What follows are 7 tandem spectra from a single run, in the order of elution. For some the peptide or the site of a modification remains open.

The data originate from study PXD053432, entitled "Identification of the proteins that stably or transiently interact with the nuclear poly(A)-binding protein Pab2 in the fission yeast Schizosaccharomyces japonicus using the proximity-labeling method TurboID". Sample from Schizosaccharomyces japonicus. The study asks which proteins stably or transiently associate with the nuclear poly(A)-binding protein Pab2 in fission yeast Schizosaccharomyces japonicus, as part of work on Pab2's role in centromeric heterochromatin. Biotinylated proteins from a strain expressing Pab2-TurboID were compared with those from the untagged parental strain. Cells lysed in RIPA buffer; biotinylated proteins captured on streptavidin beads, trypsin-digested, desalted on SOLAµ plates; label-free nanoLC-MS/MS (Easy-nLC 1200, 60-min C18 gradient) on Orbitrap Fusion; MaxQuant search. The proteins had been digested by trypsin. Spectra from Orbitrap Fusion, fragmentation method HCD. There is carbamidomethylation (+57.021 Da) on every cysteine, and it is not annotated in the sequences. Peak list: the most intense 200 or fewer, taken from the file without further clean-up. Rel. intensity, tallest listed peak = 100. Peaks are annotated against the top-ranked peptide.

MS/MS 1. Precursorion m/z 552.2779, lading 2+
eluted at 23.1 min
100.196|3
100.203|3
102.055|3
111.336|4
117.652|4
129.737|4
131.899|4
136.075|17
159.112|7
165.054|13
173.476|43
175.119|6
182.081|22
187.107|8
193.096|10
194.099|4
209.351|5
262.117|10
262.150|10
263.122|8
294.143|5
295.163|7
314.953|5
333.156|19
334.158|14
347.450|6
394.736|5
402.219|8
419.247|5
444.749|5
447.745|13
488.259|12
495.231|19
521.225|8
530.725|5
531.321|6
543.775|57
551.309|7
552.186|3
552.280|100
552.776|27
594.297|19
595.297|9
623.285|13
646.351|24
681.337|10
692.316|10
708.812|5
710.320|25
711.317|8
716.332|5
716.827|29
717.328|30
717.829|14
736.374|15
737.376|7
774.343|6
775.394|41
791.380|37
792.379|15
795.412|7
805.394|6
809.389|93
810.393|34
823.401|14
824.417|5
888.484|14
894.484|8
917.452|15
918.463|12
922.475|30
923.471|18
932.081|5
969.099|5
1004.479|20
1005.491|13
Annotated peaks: 182.081 [y1] | 295.163 [y2] | 917.452 [y9] | 1004.479 [y10] | 187.107 [b2] | 495.231 [b6] | 594.297 [b7] | 681.337 [b8] | 809.389 [b9] | 922.475 [b10] | 791.380 [b9-H2O] | 159.112 [a2] | 894.484 [a10] | 552.280 [prec(2+)] | 136.075 [imm. Y] | 595.297 [b7 iso1] | 792.379 [b9-H2O iso1] | 810.393 [b9 iso1] | 918.463 [y9 iso1] | 923.471 [b10 iso1] | 1005.491 [y10 iso1]
Suggested sequence: VSGGGHVSQIY (very high)
Molecular formula: C48H74N14O16
Error: +0.5 ppm

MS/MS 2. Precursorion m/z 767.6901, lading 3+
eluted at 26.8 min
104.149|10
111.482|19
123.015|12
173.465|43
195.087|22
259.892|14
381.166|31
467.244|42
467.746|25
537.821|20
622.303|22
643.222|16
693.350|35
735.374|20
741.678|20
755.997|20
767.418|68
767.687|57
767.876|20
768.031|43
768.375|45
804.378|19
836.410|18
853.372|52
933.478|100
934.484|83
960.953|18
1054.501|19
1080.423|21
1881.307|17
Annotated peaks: 735.374 [y6] | 836.410 [y7] | 933.478 [y8] | 467.244 [y8(2+)] | 195.087 [b2] | 381.166 [b3] | 622.303 [b5] | 693.350 [b6] | 853.372 [b7] | 467.746 [y8(2+) iso1] | 934.484 [y8 iso1]
Suggested sequence: GHWIQACPTNSDPTYDGKPR selected as M+1 (high)
Molecular formula: C99H146N30O32S
From protein: Ubiquitin-protein ligase E3 RBBP6 family protein (mpe1, B6K0V3)

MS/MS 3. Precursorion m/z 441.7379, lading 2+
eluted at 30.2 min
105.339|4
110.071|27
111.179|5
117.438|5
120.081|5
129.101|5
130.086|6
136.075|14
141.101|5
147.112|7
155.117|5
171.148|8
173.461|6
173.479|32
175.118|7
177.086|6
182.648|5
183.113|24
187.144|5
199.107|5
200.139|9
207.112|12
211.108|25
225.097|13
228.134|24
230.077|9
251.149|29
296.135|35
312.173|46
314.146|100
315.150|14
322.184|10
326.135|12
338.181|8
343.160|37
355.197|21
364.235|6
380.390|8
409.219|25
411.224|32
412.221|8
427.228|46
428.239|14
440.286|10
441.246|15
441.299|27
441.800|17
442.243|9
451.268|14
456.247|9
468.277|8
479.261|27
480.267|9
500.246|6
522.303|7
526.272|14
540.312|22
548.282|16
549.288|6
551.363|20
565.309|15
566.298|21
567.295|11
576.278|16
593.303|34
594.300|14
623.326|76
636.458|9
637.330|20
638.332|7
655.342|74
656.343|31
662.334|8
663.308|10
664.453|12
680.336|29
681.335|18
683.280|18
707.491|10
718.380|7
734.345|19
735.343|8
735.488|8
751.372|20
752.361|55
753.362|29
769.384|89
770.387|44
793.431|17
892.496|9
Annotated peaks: 177.086 [y2] | 314.146 [y3] | 427.228 [y4] | 540.312 [y5] | 655.342 [y6] | 769.384 [y7] | 228.134 [b2] | 343.160 [b3] | 456.247 [b4] | 793.431 [b7] | 296.135 [y3-H2O] | 409.219 [y4-H2O] | 522.303 [y5-H2O] | 637.330 [y6-H2O] | 751.372 [y7-H2O] | 752.361 [y7-NH3] | 211.108 [b2-NH3] | 326.135 [b3-NH3] | 200.139 [a2] | 225.097 [internal HS] | 230.077 [internal ND] | 251.149 [internal LH] | 338.181 [internal LHS] | 364.235 [internal LLH] | 451.268 [internal LLHS] | 479.261 [internal DLLH] | 110.071 [imm. H] | 315.150 [y3 iso1] | 480.267 [internal DLLH iso1] | 638.332 [y6-H2O iso1] | 656.343 [y6 iso1] | 753.362 [y7-NH3 iso1] | 770.387 [y7 iso1]
Suggested sequence: LNDLLHSA (very high)
Molecular formula: C38H63N11O13
Error: +0.6 ppm
From protein: Reticulon-like protein (rtn1, B6JZ25)

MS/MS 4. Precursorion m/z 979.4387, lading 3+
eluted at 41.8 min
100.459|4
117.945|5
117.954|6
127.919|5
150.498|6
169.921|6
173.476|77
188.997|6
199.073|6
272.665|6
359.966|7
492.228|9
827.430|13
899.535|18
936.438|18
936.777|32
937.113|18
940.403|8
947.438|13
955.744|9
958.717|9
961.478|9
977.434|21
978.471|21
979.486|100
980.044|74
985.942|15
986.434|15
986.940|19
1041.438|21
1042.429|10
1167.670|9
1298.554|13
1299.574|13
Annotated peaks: 492.228 [y4] | 940.403 [y8] | 1041.438 [y9] | 1298.554 [y12] | 985.942 [y19(2+)] | 977.434 [y19-NH3(2+)]
Suggested sequence: TGNTFEVTNPGTCGTVGSLTDM[+15.9949]SVDETK selected as M+2 (low)

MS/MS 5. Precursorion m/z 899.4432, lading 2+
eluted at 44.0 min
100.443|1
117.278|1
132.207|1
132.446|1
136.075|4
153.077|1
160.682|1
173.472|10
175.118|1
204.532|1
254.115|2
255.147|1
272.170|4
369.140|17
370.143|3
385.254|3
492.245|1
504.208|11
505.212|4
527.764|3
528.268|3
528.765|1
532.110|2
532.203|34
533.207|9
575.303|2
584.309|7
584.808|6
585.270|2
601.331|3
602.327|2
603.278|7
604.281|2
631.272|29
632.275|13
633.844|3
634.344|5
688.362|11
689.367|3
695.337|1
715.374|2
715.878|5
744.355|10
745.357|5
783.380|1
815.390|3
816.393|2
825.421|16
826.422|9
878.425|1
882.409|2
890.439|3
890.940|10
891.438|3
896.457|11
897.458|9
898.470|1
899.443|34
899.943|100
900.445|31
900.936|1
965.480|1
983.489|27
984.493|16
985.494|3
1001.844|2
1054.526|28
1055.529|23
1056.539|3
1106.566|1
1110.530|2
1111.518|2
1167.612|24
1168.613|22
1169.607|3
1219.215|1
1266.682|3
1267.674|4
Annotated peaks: 175.118 [y1] | 272.170 [y2] | 385.254 [y3] | 601.331 [y5] | 688.362 [y6] | 825.421 [y7] | 896.457 [y8] | 983.489 [y9] | 492.245 [y9(2+)] | 1054.526 [y10] | 527.764 [y10(2+)] | 1167.612 [y11] | 584.309 [y11(2+)] | 1266.682 [y12] | 633.844 [y12(2+)] | 715.374 [y13(2+)] | 254.115 [b3] | 369.140 [b4] | 532.203 [b5] | 631.272 [b6] | 744.355 [b7] | 815.390 [b8] | 1110.530 [b11] | 255.147 [y2-NH3] | 965.480 [y9-H2O] | 575.303 [y11-H2O(2+)] | 504.208 [a5] | 603.278 [a6] | 890.439 [prec-H2O(2+)] | 899.443 [prec(2+)] | 136.075 [imm. Y] | 370.143 [b4 iso1] | 505.212 [a5 iso1] | 528.268 [y10(2+) iso1] | 528.765 [y10(2+) iso2] | 533.207 [b5 iso1] | 584.808 [y11(2+) iso1] | 604.281 [a6 iso1] | 632.275 [b6 iso1] | 689.367 [y6 iso1] | 745.357 [b7 iso1] | 816.393 [b8 iso1] | 826.422 [y7 iso1] | 897.458 [y8 iso1] | 984.493 [y9 iso1] | 985.494 [y9 iso2] | 1055.529 [y10 iso1] | 1056.539 [y10 iso2] | 1168.613 [y11 iso1] | 1169.607 [y11 iso2]
Suggested sequence: VN[-17.0265]GDYVLASAHSSELPR (moderate)

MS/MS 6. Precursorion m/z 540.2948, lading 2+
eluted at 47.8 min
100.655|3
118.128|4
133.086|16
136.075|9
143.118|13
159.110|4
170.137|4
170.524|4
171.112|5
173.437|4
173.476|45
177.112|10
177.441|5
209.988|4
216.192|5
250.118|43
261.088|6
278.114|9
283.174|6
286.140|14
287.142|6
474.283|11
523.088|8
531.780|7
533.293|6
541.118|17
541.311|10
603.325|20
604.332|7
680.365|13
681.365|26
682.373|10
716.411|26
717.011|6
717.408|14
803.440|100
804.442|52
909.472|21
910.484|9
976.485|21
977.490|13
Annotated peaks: 533.293 [y5] | 680.365 [y6] | 171.112 [b2] | 286.140 [b3] | 603.325 [b6] | 143.118 [a2] | 604.332 [b6 iso1] | 681.365 [y6 iso1] | 682.373 [y6 iso2]
Suggested sequence: GLDIFGVETK selected as M+1 (high)
Molecular formula: C49H79N11O16
From protein: Translation machinery-associated protein 22 (tma22, B6JY28)

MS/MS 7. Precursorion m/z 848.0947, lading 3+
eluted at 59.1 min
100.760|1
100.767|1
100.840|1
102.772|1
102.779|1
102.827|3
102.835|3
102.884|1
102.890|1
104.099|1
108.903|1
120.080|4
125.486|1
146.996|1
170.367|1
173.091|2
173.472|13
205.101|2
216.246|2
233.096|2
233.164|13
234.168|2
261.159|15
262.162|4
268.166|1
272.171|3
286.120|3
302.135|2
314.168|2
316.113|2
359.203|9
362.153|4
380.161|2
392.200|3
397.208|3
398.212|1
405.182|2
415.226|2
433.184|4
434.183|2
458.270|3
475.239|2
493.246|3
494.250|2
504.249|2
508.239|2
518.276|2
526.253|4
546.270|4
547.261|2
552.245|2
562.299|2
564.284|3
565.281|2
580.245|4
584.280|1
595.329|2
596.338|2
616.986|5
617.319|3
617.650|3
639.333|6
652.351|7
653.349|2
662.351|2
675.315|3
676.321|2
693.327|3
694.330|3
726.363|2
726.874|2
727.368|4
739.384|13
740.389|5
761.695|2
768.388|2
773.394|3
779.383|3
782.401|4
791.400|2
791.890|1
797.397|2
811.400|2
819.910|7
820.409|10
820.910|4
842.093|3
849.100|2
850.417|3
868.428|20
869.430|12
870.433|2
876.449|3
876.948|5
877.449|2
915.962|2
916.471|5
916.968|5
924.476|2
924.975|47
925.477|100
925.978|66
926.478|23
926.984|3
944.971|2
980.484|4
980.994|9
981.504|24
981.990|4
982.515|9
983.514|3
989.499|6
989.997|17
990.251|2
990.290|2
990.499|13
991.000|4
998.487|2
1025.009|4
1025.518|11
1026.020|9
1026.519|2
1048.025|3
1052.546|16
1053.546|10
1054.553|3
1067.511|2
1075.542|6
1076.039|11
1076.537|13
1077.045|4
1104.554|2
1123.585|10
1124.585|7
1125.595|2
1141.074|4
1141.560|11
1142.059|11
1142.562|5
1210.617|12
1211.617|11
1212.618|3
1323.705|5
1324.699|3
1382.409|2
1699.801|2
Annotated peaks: 272.171 [y2] | 359.203 [y3] | 458.270 [y4] | 595.329 [y5] | 652.351 [y6] | 739.384 [y7] | 868.428 [y8] | 981.504 [y9] | 1052.546 [y10] | 1123.585 [y11] | 562.299 [y11(2+)] | 1210.617 [y12] | 1323.705 [y13] | 662.351 [y13(2+)] | 726.874 [y14(2+)] | 791.400 [y15(2+)] | 819.910 [y16(2+)] | 876.449 [y17(2+)] | 924.975 [y18(2+)] | 989.499 [y19(2+)] | 1025.009 [y20(2+)] | 1075.542 [y21(2+)] | 261.159 [b2] | 392.200 [b3] | 493.246 [b4] | 564.284 [b5] | 693.327 [b6] | 850.417 [y8-H2O] | 811.400 [y16-NH3(2+)] | 915.962 [y18-H2O(2+)] | 980.484 [y19-H2O(2+)] | 475.239 [b4-H2O] | 546.270 [b5-H2O] | 675.315 [b6-H2O] | 233.164 [a2] | 173.091 [internal TA] | 205.101 [internal MT-CO] | 233.096 [internal MT] | 268.166 [internal PLG] | 302.135 [internal TAE] | 314.168 [internal AIE] | 316.113 [internal GEE] | 362.153 [internal FMT-H2O] | 380.161 [internal FMT] | 397.208 [internal EPLG] | 526.253 [internal PLGEE] | 639.333 [internal PLGEEL] | 120.080 [imm. F] | 234.168 [a2 iso1] | 262.162 [b2 iso1] | 398.212 [internal EPLG iso1] | 596.338 [y5 iso1] | 653.349 [y6 iso1] | 676.321 [b6-H2O iso1] | 694.330 [b6 iso1] | 740.389 [y7 iso1] | 820.409 [y16(2+) iso1] | 820.910 [y16(2+) iso2] | 869.430 [y8 iso1] | 870.433 [y8 iso2] | 876.948 [y17(2+) iso1] | 877.449 [y17(2+) iso2] | 916.471 [y18-H2O(2+) iso1] | 916.968 [y18-H2O(2+) iso2] | 925.477 [y18(2+) iso1] | 925.978 [y18(2+) iso2] | 926.478 [y18(2+) iso3] | 980.994 [y19-H2O(2+) iso1] | 982.515 [y9 iso1] | 983.514 [y9 iso2] | 989.997 [y19(2+) iso1] | 990.499 [y19(2+) iso2] | 991.000 [y19(2+) iso3] | 1025.518 [y20(2+) iso1] | 1026.020 [y20(2+) iso2] | 1026.519 [y20(2+) iso3] | 1053.546 [y10 iso1] | 1054.553 [y10 iso2] | 1076.039 [y21(2+) iso1] | 1076.537 [y21(2+) iso2] | 1077.045 [y21(2+) iso3] | 1124.585 [y11 iso1] | 1125.595 [y11 iso2] | 1211.617 [y12 iso1] | 1212.618 [y12 iso2] | 1324.699 [y13 iso1]
Suggested sequence: IFMTAEPLGEELSAAIESGHVSPR selected as M+1 (very high)
Molecular formula: C111H177N29O37S
From protein: Elongation factor 2 (eft2b, B6JXX7)